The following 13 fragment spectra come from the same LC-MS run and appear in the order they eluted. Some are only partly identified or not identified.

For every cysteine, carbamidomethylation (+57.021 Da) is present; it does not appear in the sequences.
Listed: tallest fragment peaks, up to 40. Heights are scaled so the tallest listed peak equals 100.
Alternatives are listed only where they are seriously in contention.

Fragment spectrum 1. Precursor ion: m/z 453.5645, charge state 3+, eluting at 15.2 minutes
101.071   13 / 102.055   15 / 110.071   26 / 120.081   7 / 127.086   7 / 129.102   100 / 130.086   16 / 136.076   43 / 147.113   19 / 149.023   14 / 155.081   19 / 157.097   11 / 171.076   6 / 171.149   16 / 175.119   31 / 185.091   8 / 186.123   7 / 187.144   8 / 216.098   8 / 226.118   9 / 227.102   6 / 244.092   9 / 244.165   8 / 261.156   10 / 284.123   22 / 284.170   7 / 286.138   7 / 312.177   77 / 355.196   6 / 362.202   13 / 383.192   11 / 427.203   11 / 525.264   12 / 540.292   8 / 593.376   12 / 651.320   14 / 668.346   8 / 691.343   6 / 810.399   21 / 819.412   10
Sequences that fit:
  YKQEAAQIDHR: 98%
Peak assignments: 101.07 = Q immonium, 102.06 = E immonium, 110.07 = H immonium, 136.08 = Y immonium, 175.12 = y1, 312.18 = y2, 427.20 = y3, 525.26 = y9-H2O++, 540.29 = y4, 651.32 = y5-NH3, 668.35 = y5, 691.34 = b6

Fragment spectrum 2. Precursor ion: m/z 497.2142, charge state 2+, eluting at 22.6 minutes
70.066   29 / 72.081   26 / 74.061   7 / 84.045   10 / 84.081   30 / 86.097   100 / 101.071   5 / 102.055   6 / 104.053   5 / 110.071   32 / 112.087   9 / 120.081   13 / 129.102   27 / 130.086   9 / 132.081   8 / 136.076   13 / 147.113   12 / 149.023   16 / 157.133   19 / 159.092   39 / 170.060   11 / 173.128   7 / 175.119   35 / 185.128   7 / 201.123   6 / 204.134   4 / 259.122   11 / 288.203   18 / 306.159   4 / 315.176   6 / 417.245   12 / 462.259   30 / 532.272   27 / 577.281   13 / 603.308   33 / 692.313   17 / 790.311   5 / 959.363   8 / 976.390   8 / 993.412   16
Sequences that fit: unassigned

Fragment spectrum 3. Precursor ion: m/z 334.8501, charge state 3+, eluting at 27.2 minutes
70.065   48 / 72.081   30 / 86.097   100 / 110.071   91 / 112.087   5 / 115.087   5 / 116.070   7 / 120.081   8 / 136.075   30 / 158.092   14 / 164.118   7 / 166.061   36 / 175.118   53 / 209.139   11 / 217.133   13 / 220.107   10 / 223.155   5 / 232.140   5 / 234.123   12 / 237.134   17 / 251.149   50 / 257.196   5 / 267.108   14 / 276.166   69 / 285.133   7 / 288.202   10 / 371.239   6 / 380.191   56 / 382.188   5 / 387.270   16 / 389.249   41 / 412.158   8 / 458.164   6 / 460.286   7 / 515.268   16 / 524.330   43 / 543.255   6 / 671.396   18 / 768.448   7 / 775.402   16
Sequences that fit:
  IHEYALTR: 99%
Protein: Putative aquaporin-3 (G4V740)
Peak assignments: 86.10 = L/I immonium, 110.07 = H immonium, 112.09 = R-NH3 immonium, 136.08 = Y immonium, 158.09 = y1-NH3, 175.12 = y1, 223.16 = a2, 251.15 = b2, 267.11 = internal HE, 276.17 = y2, 371.24 = y3-H2O, 380.19 = b3, 389.25 = y3, 460.29 = y4, 543.26 = b4

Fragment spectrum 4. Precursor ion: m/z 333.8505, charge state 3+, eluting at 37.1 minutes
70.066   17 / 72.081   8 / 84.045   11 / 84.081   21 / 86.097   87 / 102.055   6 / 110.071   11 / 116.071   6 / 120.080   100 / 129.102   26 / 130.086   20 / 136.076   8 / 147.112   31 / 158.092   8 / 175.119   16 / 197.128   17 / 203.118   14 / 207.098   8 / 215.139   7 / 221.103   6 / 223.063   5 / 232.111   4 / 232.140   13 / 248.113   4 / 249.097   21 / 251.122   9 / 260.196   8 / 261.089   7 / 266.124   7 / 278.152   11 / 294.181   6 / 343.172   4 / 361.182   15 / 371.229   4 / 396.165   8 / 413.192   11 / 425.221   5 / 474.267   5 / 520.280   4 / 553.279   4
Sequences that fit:
  QHFILEGR: 99%
Protein: Serine/threonine-protein phosphatase (A0A3Q0KL25)
Peak assignments: 84.05 = E-H2O immonium, 86.10 = L/I immonium, 102.06 = E immonium, 110.07 = H immonium, 120.08 = F immonium, 158.09 = y1-NH3, 175.12 = y1, 207.10 = b3++, 232.14 = y2, 248.11 = b2-H2O, 249.10 = b2-NH3, 266.12 = b2, 294.18 = y5++, 343.17 = y3-H2O, 361.18 = y3, 396.17 = b3-NH3, 413.19 = b3, 474.27 = y4

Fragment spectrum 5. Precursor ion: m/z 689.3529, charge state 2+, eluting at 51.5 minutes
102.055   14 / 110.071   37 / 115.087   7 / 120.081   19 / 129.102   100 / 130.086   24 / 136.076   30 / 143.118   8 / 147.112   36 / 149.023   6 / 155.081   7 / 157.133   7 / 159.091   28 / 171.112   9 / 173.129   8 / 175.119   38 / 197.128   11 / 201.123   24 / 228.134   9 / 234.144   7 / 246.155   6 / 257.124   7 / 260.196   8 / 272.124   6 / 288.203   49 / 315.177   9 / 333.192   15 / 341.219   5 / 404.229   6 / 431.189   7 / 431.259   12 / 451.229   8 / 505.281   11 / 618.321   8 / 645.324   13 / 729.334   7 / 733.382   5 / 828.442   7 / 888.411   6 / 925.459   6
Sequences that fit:
  SKDSNLEVTAWK: 90%
Protein: Galectin domain-containing protein (A0A3Q0KNB5)
Peak assignments: 102.06 = E immonium, 129.10 = y1-H2O, 130.09 = y1-NH3, 147.11 = y1, 159.09 = W immonium, 333.19 = y2, 404.23 = y3, 505.28 = y4, 645.32 = b6, 733.38 = y6

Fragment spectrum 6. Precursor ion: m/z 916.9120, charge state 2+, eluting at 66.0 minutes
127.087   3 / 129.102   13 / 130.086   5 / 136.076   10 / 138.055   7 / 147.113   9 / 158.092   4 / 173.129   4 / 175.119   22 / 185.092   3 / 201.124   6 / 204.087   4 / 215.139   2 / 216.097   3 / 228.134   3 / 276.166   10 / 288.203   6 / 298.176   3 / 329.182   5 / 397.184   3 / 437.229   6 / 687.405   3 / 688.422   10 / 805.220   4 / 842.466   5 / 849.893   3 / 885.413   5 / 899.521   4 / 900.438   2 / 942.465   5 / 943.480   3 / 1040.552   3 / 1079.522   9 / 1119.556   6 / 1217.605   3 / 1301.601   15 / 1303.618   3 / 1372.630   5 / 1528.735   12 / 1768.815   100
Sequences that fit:
  [+42.0106]-M[+15.9949]DRAPAAYETTYETR: 90%
Protein: Putative marvel-containing potential lipid raft-associated protein (G4VKT0)
Peak assignments: 136.08 = Y immonium, 158.09 = y1-NH3, 175.12 = y1, 276.17 = y2, 397.18 = b3-CH4SO, 1301.60 = y11, 1372.63 = y12, 1528.74 = y13

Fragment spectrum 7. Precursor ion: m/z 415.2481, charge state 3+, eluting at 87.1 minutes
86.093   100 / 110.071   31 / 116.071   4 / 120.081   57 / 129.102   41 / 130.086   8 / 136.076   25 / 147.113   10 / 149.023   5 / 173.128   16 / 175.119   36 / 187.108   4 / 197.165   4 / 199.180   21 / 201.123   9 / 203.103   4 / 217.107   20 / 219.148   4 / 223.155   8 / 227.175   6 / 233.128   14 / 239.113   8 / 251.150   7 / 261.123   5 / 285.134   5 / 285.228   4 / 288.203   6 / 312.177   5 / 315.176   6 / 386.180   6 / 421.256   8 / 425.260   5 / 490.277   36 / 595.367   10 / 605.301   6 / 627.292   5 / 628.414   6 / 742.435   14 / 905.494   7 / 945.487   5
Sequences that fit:
  KIPYFGLLHR: 99%
Protein: Thioredoxin domain-containing protein (A0A3Q0KFZ1)
Peak assignments: 110.07 = H immonium, 120.08 = F immonium, 136.08 = Y immonium, 175.12 = y1, 312.18 = y2, 421.26 = internal GLLH, 425.26 = y3, 595.37 = y5, 742.44 = y6, 905.49 = y7

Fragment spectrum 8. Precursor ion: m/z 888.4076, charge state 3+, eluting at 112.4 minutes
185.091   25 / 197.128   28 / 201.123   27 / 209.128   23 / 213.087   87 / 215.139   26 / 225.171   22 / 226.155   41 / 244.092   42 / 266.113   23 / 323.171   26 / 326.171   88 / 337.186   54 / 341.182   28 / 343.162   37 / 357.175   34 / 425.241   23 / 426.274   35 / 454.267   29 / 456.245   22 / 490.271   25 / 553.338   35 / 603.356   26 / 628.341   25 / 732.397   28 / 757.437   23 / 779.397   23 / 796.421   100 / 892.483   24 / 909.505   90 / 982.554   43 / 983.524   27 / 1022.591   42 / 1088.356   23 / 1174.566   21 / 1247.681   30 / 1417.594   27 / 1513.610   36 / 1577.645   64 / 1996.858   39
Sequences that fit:
  KPDIVNEIICCCNNHEIM[+15.9949]M[+15.9949]LK: 90%
Peak assignments: 209.13 = b2-NH3, 226.16 = b2, 323.17 = b3-H2O, 326.17 = internal PDI, 341.18 = b3, 343.16 = internal VNE, 357.18 = internal NEI, 425.24 = internal PDIV, 426.27 = a4, 454.27 = b4, 456.25 = internal IVNE, 490.27 = y4-CH4SO, 553.34 = b5, 603.36 = y5-CH4SO, 732.40 = y6-CH4SO, 779.40 = b7-NH3, 796.42 = b7, 892.48 = b8-NH3, 909.51 = b8, 1022.59 = b9, 1417.59 = y11-CH4SO, 1996.86 = b16

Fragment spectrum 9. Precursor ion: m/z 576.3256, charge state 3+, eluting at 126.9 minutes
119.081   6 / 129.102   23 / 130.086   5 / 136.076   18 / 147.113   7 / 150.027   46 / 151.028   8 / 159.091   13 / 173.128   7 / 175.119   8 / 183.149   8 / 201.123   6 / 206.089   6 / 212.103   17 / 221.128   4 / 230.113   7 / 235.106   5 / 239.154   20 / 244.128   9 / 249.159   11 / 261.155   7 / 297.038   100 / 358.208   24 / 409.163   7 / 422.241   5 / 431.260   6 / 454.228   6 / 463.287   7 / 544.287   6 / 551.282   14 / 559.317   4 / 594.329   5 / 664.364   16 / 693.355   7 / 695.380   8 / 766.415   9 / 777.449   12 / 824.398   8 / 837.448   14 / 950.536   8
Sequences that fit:
  LPPNIEIIAATMSKTK: 90%
Protein: Tegument antigen (A12, P14202)
Peak assignments: 129.10 = y1-H2O, 130.09 = y1-NH3, 147.11 = y1, 183.15 = a2, 244.13 = internal AAT, 422.24 = b4, 454.23 = internal PNIE, 463.29 = y4, 551.28 = internal PPNIE, 594.33 = y5, 664.36 = b6, 695.38 = y6, 766.42 = y7, 777.45 = b7, 837.45 = y8, 950.54 = y9

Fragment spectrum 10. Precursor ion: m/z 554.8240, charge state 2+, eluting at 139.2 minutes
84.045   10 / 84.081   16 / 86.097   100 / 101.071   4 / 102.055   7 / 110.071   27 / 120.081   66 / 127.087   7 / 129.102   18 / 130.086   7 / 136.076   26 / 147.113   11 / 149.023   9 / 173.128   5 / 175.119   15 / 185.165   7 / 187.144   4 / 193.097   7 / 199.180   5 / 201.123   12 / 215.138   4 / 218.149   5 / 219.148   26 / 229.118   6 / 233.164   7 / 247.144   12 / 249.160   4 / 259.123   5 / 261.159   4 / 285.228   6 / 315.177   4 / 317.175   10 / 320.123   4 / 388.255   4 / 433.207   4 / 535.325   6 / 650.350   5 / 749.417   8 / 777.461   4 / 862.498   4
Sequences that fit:
  VFIVDFGLAK: 99%
Peak assignments: 84.08 = K-NH3 immonium, 86.10 = L/I immonium, 120.08 = F immonium, 129.10 = y1-H2O, 130.09 = y1-NH3, 147.11 = y1, 201.12 = y2-NH3, 218.15 = y2, 219.15 = a2, 233.16 = internal FI-CO, 247.14 = b2, 261.16 = internal FI, 320.12 = internal DFG, 388.26 = y4, 433.21 = internal DFGL, 535.33 = y5, 650.35 = y6, 749.42 = y7, 862.50 = y8

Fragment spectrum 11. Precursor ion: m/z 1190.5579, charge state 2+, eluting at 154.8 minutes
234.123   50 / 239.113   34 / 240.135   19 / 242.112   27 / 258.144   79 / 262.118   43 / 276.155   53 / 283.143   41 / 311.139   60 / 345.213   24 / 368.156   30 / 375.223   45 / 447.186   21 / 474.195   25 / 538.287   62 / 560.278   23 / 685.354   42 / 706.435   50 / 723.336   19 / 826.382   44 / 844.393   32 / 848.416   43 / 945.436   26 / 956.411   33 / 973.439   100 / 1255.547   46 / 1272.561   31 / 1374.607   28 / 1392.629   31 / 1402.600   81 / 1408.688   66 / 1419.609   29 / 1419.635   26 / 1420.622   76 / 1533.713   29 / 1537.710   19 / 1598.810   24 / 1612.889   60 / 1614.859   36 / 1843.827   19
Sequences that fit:
  NFGSSITHEPDSFIYFYVEK: 99%
Protein: Dynein light chain (A0A5K4F6V1)
Peak assignments: 234.12 = a2, 239.11 = internal TH, 258.14 = y2-H2O, 262.12 = b2, 276.16 = y2, 283.14 = internal YF-CO, 311.14 = internal YF, 368.16 = internal THE, 375.22 = y3, 447.19 = internal PDSF, 538.29 = y4, 685.35 = y5, 723.34 = internal PDSFIY, 826.38 = b8-H2O, 844.39 = b8, 848.42 = y6, 945.44 = a9, 956.41 = b9-NH3, 973.44 = b9, 1402.60 = b13-NH3, 1419.61 = b13

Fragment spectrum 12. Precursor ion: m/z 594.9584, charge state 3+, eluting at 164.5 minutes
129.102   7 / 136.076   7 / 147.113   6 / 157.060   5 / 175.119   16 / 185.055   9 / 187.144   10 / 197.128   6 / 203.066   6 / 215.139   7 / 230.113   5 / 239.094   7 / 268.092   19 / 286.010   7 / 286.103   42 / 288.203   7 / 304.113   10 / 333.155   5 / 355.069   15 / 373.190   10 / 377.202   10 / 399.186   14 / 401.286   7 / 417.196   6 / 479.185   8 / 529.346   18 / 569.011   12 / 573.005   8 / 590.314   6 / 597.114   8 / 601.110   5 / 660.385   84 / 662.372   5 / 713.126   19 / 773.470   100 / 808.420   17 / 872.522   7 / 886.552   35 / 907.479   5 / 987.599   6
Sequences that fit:
  DDTTQIAMVFANVTEK: 90%
Protein: NADH-cytochrome b5 reductase (G4LXR9)
Peak assignments: 129.10 = y1-H2O, 147.11 = y1, 203.07 = a2, 304.11 = a3, 377.20 = y3, 590.31 = y5, 808.42 = y7, 907.48 = y8

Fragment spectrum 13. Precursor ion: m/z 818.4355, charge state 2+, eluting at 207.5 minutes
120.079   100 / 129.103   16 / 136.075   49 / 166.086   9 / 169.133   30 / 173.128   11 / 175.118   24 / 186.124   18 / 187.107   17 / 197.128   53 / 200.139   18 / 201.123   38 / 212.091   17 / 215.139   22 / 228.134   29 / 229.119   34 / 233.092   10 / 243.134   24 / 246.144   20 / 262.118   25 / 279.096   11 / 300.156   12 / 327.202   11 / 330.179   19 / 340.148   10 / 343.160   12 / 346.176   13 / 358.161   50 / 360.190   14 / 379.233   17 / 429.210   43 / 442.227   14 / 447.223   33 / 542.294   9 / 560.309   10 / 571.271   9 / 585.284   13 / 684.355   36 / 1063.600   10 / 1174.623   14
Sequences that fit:
  LEDLNVPVYSLFNI: 90%
Protein: Adenine phosphoribosyltransferase (G4VQJ4)
Peak assignments: 120.08 = F immonium, 136.08 = Y immonium, 215.14 = a2, 228.13 = y2-H2O, 229.12 = y2-NH3, 243.13 = b2, 246.14 = y2, 327.20 = internal LNV, 340.15 = b3-H2O, 343.16 = internal DLN, 358.16 = b3, 360.19 = internal PVY, 442.23 = internal DLNV, 447.22 = internal PVYS, 560.31 = internal PVYSL, 585.28 = b5, 684.36 = b6

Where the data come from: The sample analysed here came from Schistosoma mansoni. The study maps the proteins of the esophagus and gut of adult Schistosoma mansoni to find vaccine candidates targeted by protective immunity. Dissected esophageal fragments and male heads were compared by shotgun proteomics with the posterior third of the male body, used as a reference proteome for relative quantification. Conditions of this sample: material: male posterior third (back end); time: adult, 45 days after mouse infection; sex: male. Proteins were proteolysed with trypsin.